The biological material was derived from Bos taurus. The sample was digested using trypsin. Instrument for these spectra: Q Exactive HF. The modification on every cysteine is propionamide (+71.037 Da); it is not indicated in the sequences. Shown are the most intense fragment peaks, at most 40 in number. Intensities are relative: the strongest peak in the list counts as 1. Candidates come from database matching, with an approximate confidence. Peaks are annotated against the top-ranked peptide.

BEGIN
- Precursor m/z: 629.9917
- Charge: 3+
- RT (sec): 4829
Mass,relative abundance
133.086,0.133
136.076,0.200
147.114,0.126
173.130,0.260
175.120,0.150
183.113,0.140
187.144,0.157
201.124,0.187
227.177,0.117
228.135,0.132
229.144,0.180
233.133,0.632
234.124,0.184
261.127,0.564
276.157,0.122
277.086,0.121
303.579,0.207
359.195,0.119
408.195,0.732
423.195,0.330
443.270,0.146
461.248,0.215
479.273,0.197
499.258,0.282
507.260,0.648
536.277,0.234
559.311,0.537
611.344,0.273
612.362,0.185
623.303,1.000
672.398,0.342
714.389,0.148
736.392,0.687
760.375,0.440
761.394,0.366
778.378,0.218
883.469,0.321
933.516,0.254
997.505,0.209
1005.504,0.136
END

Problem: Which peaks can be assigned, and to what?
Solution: 147.114 (y1), 173.130 (internal SL-28), 183.113 (internal SL-18), 201.124 (internal SL), 228.135 (internal LN), 233.133 (a2), 261.127 (b2), 276.157 (y2), 277.086 (internal M(ox)E), 359.195 (y3-64), 408.195 (b3), 423.195 (y3), 443.270 (b4-64), 479.273 (a4), 499.258 (y8^2), 507.260 (b4), 536.277 (y4), 559.311 (y5-64), 623.303 (y5), 672.398 (y6-64), 714.389 (b7-64), 736.392 (y6), 760.375 (b7-18), 778.378 (b7), 883.469 (y7), 997.505 (y8), 1005.504 (b9)

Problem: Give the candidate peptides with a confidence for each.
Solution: {"M(ox)IFVPSSLNFLSLM(ox)EK": 0.99}

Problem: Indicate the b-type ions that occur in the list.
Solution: b2, b3, b4, b7 and b9.

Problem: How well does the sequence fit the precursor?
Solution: Theory gives m/z 629.9913; the error is then +0.6 ppm.

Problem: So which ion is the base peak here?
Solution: The peak at m/z 623.303 belongs to y5, i.e. the last 5 residues (SLMEK), charge 1+.